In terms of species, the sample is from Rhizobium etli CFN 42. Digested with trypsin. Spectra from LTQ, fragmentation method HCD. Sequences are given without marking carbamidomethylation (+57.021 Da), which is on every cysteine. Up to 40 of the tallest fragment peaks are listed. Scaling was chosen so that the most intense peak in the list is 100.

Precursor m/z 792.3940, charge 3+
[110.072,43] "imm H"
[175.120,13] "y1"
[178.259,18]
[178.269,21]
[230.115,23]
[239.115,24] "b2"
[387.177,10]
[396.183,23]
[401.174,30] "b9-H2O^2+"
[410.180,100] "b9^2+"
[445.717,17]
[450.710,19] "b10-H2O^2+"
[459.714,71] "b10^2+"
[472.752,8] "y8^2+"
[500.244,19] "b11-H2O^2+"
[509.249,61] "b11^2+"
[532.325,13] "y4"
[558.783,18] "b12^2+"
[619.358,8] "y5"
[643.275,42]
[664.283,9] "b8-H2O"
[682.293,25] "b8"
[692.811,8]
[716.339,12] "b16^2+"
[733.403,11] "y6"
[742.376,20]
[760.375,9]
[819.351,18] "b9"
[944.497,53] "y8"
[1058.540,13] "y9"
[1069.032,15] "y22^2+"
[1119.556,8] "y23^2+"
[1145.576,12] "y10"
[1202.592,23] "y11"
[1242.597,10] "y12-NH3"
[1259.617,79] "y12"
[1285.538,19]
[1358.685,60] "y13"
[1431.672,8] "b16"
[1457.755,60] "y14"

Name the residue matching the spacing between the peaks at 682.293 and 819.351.
Difference 137.058, in line with histidine (H) (residue mass 137.059).

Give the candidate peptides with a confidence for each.
1. HTGTGGGNHVVVGGSNPNNSPFLR (prob. 99%)

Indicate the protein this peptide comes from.
Transglutaminase-like protein (RHE_CH03589, Q2K492), residues 712 to 735.